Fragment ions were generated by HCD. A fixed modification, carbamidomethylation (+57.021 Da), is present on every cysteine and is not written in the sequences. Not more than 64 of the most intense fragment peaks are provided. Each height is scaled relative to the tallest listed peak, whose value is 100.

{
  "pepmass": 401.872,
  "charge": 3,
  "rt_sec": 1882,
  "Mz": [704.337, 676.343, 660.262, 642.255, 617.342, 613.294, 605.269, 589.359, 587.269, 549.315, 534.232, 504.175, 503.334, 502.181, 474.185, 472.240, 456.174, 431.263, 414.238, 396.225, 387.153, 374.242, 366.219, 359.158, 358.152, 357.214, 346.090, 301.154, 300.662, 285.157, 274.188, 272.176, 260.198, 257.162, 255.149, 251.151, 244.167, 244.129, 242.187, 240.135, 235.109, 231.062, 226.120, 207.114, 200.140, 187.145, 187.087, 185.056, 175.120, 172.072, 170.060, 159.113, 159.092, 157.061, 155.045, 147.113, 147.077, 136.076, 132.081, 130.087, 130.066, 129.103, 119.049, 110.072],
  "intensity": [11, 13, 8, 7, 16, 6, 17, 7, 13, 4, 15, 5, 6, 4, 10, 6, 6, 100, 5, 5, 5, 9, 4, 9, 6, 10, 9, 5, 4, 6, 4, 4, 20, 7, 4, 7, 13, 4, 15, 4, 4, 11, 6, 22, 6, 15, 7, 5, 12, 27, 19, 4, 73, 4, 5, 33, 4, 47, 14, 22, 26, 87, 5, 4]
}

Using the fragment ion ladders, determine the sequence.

For the precursor at m/z 401.872 in charge state 3+, the neutral mass is 1202.594 Da.

y ladder, starting at 19.018 for water plus a proton, read from the C-terminus:
y1 147.113: +128.095 = K
y2 260.198: +113.085 = L/I
y3 374.242: +114.044 = N
y4 431.263: +57.021 = G
y5 617.342: +186.079 = W
The whole peptide (MH+) lies 586.26 above the last y ion, matching residues not identified by this step

b ladder as read from the N-terminus, with a proton (1.007) as the base:
b2 242.187: +241.180 = a mass that would fit K + L/I
b3 357.214: +115.027 = D
b4 472.240: +115.026 = D
b5 587.269: +115.029 = D

What the steps support is {241.180}DDDWGNLK; they leave the rest open. Any L could be I.

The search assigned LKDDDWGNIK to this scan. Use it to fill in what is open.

LK accounts for the 241.180 gap (calc. 241.179).
The whole peptide comes to 1202.593 Da, against 1202.594 measured.

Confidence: secure, 99%
Peaks accounted for: 129.103: y1-H2O+, 130.087: y1-NH3+, 147.113: y1+, 159.092: imm(W), 242.187: b2+, 260.198: y2+, 285.157: internal GNI, 300.662: y5-NH3++, 346.090: internal DDD, 357.214: b3+, 358.152: internal WGN, 359.158: internal KDD, 374.242: y3+, 414.238: y4-NH3+, 431.263: y4+, 472.240: b4+, 474.185: internal KDDD, 587.269: b5+, 617.342: y5+